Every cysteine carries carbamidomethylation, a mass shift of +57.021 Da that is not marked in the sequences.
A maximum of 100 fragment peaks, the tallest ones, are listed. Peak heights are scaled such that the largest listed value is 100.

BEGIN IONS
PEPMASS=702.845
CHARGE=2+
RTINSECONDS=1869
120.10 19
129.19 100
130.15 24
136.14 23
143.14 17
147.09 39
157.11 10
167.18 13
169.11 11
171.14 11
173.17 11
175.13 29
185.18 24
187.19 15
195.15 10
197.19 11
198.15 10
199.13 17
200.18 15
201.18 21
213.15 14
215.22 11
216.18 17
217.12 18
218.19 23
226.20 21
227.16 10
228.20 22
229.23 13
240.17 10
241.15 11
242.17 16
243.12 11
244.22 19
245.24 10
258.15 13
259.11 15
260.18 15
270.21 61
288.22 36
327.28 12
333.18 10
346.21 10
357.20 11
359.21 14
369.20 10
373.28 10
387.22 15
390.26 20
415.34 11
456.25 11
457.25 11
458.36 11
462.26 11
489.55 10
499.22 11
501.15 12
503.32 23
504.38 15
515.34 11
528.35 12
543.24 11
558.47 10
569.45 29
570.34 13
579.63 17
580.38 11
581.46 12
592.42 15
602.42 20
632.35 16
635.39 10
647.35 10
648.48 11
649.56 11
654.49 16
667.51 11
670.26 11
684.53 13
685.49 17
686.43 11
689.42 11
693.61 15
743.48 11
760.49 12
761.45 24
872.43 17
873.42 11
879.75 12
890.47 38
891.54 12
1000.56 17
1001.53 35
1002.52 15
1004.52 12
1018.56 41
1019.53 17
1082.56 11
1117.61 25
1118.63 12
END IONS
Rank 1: SSLVQEEELGDAK (99%)
Monoisotopic mass: 1403.6780 Da
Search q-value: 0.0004
From protein: Epidermal growth factor receptor substrate 15-like 1 (A0A913WY62)
Residues: 478-490
Organism: Exaiptasia diaphana
Peak labels:
y1-H2O 129.19
a2 or y1 147.09
b2-H2O 157.11
b2 175.13
y2-NH3 201.18
y2 218.19
b3-H2O 270.21
b3 288.22
y3 333.18
b4-H2O 369.20
y4-NH3 373.28
b4 387.22
y4 390.26
y5 503.32
b5 515.34
y6 632.35
y7 761.45
y8-H2O 872.43
y8 890.47
y8 M+1 891.54
y9-NH3 1001.53
y9-NH3 M+1 1002.52
y9 1018.56
y9 M+1 1019.53
y10 1117.61
y10 M+1 1118.63

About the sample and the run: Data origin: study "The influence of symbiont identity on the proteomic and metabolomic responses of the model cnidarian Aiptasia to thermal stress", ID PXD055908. The origin of the sample is Exaiptasia diaphana. Sample details: material: host tissue fraction (symbionts removed). Enzyme used for proteolysis: trypsin. The measurements used Orbitrap Fusion Lumos as the mass spectrometer and HCD for fragmentation. MS2 resolution: low (0.5 m/z tolerance).